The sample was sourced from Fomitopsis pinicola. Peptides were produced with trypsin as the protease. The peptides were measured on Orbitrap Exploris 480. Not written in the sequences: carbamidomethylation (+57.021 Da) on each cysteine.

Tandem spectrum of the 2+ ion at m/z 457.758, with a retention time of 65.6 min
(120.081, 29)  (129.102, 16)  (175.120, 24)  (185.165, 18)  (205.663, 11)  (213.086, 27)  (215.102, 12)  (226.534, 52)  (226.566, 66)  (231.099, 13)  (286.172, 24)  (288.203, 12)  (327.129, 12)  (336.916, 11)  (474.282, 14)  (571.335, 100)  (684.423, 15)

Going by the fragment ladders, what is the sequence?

The precursor at m/z 457.758, charge 2+, has a neutral mass of 913.501 Da.

Take water plus a proton (19.018) as the start and read the y series from the C-terminus:
y1 175.120: +156.102 = R
y2 288.203: +113.083 = L/I
y3 474.282: +186.079 = W
y4 571.335: +97.053 = P
y5 684.423: +113.088 = L/I
Final y -> MH+: 230.09 = maybe E + T; order not shown

Partial sequence: <230.09>LPWLR. L stands for leucine or isoleucine, which have the same mass.

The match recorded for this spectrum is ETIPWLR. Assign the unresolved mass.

Gap 230.09 -> ET (230.090)
The whole peptide comes to 913.502 Da, against 913.501 measured.

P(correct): 99%
Peak assignments: 175.120 is y1 | 213.086 is b2-H2O | 231.099 is b2 | 286.172 is y4(2+) | 288.203 is y2 | 474.282 is y3 | 571.335 is y4 | 684.423 is y5